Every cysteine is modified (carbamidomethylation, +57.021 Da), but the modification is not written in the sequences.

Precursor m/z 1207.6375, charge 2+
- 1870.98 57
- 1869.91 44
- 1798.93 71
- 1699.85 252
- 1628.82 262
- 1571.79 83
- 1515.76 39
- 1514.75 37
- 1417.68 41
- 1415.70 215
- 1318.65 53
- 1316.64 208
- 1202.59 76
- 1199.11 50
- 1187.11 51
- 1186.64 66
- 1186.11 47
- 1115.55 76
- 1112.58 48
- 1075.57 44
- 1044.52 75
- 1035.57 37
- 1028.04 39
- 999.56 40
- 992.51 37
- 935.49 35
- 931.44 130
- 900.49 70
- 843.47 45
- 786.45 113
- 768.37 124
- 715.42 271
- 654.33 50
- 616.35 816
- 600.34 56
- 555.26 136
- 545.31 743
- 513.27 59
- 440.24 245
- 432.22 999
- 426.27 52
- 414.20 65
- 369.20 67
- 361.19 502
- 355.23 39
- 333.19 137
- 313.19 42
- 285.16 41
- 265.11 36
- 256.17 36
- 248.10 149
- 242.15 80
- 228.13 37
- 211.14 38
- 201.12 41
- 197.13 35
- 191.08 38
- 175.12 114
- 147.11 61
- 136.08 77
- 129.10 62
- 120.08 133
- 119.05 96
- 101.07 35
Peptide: [Carbamyl]-FGLALAVAGGVVNSALYNVDAGHR, 99%
Precursor mass error: +4.2 ppm
Matched intensity: 84%
Backbone bonds with an ion: 22 of 23
Protein: Prohibitin 1 (PHB1, P35232)
Protein positions: 12-35
Neutral mass: 2413.260 Da
Ion assignments: 432.22 is b4; 616.35 is b6; 545.31 is b5; 361.19 is b3; 715.42 is b7; 1628.82 is y16; 1699.85 is y17; 440.24 is y4; 1415.70 is y13; 1316.64 is y12; 248.10 is b2; 333.19 is a3; 555.26 is y5; 120.08 is immonium F; 931.44 is y8; 768.37 is y7; 175.12 is y1; 786.45 is b8; 1571.79 is y15; 242.15 is int(GLA); 136.08 is immonium Y; 1115.55 is y10; 1202.59 is y11; 1044.52 is y9; 1798.93 is y18; 900.49 is b10; 369.20 is y3; 654.33 is y6; 1199.11 is precursor-NH3++; 843.47 is b9; 1075.57 is y22-NH3++; 313.19 is int(VVN); 285.16 is int(VAGG); 999.56 is b11; 355.23 is int(GLAL); 191.08 is b1; 228.13 is int(VAG); 256.17 is int(ALA); 935.49 is y19++

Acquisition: The sample originates from Homo sapiens. Conditions of this sample: material: cell line; strain: SNU119. Cleavage enzyme: trypsin. Peptide fragmentation: HCD.